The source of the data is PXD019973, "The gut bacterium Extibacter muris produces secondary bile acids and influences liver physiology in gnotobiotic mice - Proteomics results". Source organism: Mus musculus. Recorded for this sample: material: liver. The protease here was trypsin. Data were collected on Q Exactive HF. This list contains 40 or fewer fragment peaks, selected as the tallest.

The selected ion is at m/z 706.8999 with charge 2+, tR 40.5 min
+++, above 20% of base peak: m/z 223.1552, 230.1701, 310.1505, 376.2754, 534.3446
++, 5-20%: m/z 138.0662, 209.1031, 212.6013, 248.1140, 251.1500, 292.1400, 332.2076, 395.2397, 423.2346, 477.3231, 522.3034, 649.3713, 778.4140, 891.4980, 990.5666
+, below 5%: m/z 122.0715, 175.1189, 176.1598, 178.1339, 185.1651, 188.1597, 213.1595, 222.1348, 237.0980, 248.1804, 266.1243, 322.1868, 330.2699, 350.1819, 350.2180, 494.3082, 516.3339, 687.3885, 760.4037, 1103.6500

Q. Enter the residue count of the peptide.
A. Residues: 11.

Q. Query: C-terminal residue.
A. K = lysine.

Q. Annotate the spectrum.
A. 376.2754 -> y1, 477.3231 -> y2, 534.3446 -> y3, 649.3713 -> y4, 778.4140 -> y5, 891.4980 -> y6, 990.5666 -> y7, 1103.6500 -> y8, 310.1505 -> b3, 423.2346 -> b4, 522.3034 -> b5, 516.3339 -> y3-H2O, 760.4037 -> y5-H2O, 292.1400 -> b3-H2O, 395.2397 -> a4, 494.3082 -> a5, 185.1651 -> internal IV-CO, 209.1031 -> internal AH, 213.1595 -> internal IV, 223.1552 -> internal HI-CO, 251.1500 -> internal HI, 322.1868 -> internal AHI, 350.2180 -> internal HIV, 230.1701 -> cleaved tag

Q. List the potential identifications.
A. {"TAHIVLEDGTK[+229.1629]": 0.99}

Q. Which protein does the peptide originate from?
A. Carbamoyl-phosphate synthase [ammonia], mitochondrial (Cps1, Q8C196), residues 45 to 55.

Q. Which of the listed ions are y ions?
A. y1, y2, y3, y4, y5, y6, y7 and y8.

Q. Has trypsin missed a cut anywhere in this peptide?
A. No site was missed.

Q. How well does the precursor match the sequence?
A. We calculate m/z 706.9010, so the error is -1.5 ppm.